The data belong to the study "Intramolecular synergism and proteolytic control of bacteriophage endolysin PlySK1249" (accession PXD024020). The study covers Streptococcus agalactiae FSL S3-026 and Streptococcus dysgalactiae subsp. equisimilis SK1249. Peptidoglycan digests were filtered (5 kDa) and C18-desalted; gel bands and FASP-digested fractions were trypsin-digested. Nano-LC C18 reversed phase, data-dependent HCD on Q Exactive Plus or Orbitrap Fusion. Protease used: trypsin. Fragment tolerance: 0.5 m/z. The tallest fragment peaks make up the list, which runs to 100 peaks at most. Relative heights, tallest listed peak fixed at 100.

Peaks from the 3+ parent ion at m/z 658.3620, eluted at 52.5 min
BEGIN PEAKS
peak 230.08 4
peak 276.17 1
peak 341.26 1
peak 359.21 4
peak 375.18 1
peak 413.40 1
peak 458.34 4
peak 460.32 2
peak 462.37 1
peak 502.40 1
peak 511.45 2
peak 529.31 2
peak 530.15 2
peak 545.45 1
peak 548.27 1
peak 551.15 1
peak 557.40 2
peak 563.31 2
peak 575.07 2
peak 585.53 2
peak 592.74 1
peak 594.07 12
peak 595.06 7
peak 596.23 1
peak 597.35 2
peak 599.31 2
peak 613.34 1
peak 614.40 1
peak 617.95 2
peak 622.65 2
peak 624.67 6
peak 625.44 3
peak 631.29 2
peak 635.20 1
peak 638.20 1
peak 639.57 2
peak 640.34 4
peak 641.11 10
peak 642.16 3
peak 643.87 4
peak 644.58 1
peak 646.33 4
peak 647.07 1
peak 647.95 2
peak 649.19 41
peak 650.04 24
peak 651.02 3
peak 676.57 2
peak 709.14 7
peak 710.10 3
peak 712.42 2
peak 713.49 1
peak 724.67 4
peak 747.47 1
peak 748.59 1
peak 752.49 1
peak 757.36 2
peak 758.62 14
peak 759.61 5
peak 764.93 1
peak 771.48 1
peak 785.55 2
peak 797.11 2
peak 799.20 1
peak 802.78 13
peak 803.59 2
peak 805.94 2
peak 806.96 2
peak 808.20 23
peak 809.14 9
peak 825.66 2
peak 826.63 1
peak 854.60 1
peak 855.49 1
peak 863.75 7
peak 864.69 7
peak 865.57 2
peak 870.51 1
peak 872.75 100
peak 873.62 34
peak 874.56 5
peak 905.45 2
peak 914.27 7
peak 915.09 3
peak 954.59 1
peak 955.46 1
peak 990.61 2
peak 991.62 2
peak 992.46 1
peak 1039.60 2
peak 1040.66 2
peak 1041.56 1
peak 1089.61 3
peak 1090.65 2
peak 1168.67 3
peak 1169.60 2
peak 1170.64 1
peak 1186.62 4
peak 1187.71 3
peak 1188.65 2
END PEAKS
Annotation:
- 230.08: b2
- 458.34: b4
- 557.40: b5
- 597.35: y5
- 709.14: y12++
- 712.42: y6
- 758.62: y13++
- 785.55: b7
- 808.20: y14++ or b14++
- 872.75: y15++
Likeliest peptide: TKEVVVESFELDHTIVK
Confidence in the match: confident, 99%
Molecular formula: C89H145N21O29
Monoisotopic mass: 1972.0517 Da
Precursor error: +6.3 ppm
Intensity explained: 33%
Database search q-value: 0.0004
Source protein: S-ribosylhomocysteine lyase (luxS, P65332)
Residues: 2-18
Protein's organism: Streptococcus agalactiae
Order not shown by the fragments: T1-K2, E3-V4, V6-E7, S8-L11, H13-K17